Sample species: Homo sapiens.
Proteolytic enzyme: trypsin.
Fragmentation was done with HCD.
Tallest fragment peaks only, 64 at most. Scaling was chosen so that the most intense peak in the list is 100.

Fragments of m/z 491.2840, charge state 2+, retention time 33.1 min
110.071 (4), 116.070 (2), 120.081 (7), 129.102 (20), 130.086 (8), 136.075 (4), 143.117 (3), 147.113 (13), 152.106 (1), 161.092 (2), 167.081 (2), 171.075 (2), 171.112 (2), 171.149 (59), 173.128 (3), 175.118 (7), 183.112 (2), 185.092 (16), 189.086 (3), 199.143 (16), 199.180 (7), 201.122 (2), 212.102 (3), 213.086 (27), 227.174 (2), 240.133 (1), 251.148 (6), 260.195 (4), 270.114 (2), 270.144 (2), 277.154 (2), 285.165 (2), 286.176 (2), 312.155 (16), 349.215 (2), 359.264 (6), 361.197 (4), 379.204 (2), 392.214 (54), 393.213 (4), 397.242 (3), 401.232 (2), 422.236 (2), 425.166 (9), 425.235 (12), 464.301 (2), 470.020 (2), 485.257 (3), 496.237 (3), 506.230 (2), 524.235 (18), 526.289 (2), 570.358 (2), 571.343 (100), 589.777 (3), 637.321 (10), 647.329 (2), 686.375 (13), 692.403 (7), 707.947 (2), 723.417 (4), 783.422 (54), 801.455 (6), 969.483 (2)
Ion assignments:
y1+	147.113
y2+	260.195
y3+	359.264
y5+	571.343
y5++	286.176
y6+	686.375
y7+	783.422
y7++	392.214
b2+	199.143
y1-H2O+	129.102
y1-NH3+	130.086
b4-H2O+	393.213
a2+	171.149
PD-CO internal	185.092
PD internal	213.086
VPD internal	312.155
PDPN(deam) internal	425.166
PN(deam)VI internal	425.235
PDPN(deam)V internal	524.235
PDPN(deam)VI internal	637.321
Putative peptide: VVPDPN(deam)VIK (very strong)
PTMs: deamidation on N6 | Formula: C45H76N10O14 | Calculated monoisotopic mass: 980.5542 Da | Error: -0.8 ppm | Precursor neutral mass: 980.553 Da